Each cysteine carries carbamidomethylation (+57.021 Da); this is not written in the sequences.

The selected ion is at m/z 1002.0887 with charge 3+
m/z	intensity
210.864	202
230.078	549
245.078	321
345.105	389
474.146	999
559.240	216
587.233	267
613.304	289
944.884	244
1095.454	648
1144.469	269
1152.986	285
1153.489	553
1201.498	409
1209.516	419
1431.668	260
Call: NDDEIIDGEDNNQTYSQHSTDNHTNK
Reliability: probable
Mods: none
Calculated monoisotopic mass: 3003.2351 Da
Intensity explained: 82%
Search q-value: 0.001
Measured neutral mass: 3003.244 Da
Stretches of unproven order: N1-D2, G8-D21, N22-K26
Marked peaks: 230.078 b2 | 245.078 DE internal | 345.105 b3 | 474.146 b4 | 559.240 a5 | 587.233 b5 | 613.304 y5 | 1095.454 y19^2 | 1144.469 y20-NH3^2 | 1152.986 y20^2 | 1153.489 y20^2 13C | 1209.516 y21^2

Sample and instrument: Sample details: organism: Plasmodium falciparum; strain: NF54; extract: streptavidin pull-down of biotinylated proteins; method: nanoLC-MS/MS Orbitrap Exploris 480 DDA positive mode. The peptides come from proteins digested with trypsin. Precursors were fragmented using HCD.